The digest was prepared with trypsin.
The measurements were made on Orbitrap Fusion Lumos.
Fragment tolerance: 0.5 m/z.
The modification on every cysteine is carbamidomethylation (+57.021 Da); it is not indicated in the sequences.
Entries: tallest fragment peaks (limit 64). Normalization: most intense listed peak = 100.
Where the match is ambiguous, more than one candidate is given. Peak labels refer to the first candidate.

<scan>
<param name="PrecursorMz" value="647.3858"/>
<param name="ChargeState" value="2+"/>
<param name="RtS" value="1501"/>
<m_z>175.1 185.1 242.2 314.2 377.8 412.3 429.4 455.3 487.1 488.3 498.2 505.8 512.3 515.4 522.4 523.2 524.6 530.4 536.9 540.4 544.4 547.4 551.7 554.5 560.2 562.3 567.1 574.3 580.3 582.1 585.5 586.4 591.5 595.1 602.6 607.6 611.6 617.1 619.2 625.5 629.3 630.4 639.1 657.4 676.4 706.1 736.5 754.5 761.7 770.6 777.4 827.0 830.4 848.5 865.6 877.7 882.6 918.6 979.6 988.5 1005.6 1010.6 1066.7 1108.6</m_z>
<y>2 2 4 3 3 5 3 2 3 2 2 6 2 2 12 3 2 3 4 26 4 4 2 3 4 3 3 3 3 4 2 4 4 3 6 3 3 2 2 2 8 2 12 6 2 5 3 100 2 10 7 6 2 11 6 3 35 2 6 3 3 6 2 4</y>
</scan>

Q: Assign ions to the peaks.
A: 754.5 y7, 882.6 y8, 540.4 b5, 639.1 p-NH3^2, 522.4 b5-H2O, 848.5 b8, 657.4 y6, 505.8 y9^2, 1010.6 y9, 412.3 b4, 562.3 y10^2, 736.5 y7-H2O, 523.2 b5-H2O+i, 175.1 y1, 512.3 a5

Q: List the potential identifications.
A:
- LGLKQPPNATVR	99%

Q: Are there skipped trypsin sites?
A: Yes: after K4 (1 in all).

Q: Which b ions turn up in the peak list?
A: b4, b5 and b8.

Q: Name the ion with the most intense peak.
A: The annotation at m/z 754.5 is y7, which stands for the last 7 residues (PPNATVR), charge 1+.

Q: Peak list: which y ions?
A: y1, y6, y7, y8, y9 and y10.